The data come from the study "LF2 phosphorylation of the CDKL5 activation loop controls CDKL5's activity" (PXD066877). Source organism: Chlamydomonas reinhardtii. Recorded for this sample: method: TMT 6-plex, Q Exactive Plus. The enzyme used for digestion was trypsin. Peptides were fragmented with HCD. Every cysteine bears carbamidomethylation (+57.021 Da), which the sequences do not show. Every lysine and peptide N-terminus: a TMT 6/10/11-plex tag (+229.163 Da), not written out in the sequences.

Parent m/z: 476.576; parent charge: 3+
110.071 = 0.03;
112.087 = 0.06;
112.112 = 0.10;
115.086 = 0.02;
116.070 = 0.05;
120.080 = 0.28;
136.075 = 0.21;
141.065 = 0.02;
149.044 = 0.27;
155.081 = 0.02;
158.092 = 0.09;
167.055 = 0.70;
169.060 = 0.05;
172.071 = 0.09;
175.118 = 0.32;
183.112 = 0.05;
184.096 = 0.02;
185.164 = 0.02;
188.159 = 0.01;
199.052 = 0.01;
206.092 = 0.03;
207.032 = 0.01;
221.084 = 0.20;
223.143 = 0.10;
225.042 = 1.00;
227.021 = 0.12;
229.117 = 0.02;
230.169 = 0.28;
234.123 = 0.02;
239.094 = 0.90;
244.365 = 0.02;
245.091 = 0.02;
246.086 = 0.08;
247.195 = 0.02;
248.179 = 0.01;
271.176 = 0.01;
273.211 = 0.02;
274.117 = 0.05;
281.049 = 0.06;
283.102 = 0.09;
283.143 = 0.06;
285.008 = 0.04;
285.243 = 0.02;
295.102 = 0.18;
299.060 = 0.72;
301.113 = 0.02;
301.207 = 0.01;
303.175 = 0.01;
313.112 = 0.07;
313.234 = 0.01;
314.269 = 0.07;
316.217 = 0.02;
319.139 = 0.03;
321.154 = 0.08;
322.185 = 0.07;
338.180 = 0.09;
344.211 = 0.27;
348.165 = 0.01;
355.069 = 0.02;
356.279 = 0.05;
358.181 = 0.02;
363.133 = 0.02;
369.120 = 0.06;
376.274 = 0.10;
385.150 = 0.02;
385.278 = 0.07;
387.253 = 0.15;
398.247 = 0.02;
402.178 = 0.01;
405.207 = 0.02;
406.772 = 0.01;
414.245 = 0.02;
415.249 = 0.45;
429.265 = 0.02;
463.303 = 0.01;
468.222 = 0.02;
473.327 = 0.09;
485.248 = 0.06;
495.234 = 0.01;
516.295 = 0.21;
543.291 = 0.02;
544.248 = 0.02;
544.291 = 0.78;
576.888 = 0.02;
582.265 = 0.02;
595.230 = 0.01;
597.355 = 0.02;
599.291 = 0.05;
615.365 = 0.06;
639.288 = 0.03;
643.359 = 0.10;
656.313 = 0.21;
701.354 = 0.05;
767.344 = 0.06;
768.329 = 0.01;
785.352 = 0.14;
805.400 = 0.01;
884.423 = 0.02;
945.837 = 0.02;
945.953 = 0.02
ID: NAEVEGNFYR (99%)
Formula: C60[13C]4H95N16[15N]O20
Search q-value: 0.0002
Protein match: Flagellar radial spoke protein 2 (RSP2, Q6UBQ3)
Organism: Chlamydomonas reinhardtii
Neutral mass: 1426.706 Da
Residues whose order the peaks leave open: none
Peaks accounted for:
* 112.087 = R-NH3 immonium
* 120.080 = F immonium
* 136.075 = Y immonium
* 158.092 = y1-NH3
* 175.118 = y1
* 230.169 = cleaved tag
* 283.102 = internal-EGN-H2O
* 301.113 = internal-EGN
* 316.217 = a1
* 319.139 = internal-GNF
* 321.154 = y2-NH3
* 338.180 = y2
* 344.211 = b1
* 387.253 = a2
* 415.249 = b2
* 468.222 = y3-NH3
* 485.248 = y3
* 516.295 = a3
* 544.291 = b3
* 582.265 = y4-NH3
* 599.291 = y4
* 615.365 = a4
* 639.288 = y5-NH3
* 643.359 = b4
* 656.313 = y5
* 767.344 = y6-H2O
* 768.329 = y6-NH3
* 785.352 = y6
* 884.423 = y7